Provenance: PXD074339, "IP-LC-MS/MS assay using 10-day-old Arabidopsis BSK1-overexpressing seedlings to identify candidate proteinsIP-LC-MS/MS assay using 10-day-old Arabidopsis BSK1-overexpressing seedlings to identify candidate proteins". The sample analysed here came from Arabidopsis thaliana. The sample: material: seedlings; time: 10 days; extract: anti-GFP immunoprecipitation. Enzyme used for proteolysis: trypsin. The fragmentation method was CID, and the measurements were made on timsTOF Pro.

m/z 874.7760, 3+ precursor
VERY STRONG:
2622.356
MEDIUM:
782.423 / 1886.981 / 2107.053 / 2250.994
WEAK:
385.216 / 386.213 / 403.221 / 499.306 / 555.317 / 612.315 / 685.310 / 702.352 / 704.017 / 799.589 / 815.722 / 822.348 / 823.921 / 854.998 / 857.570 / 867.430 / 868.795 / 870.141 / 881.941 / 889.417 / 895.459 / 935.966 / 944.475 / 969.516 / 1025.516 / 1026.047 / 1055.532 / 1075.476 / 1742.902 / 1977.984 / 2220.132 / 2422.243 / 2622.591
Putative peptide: VTTTIGYGSPNKANSYSVHGAALGEK
Assignment confidence: 90%
Elemental formula: C114H180N32O39
Precursor error: -0.9 ppm
Intensity explained: 79%
Backbone bonds with an ion: 9 of 25
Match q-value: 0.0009
Stretches of unproven order: V1-T2, G8-S9, P10-K12, A13-V18, G20-K26
Fragment matches: y8+ = 782.423, y14++ = 702.352, y17+ = 1742.902, y19+ = 1886.981, y20++ = 1025.516, y21+ = 2107.053, y22+ = 2220.132, y24+ = 2422.243, b4+ = 403.221, b19+ = 1977.984, b4-H2O+ = 385.216, b6-H2O+ = 555.317, p-H2O+++ = 868.795, p+ = 2622.356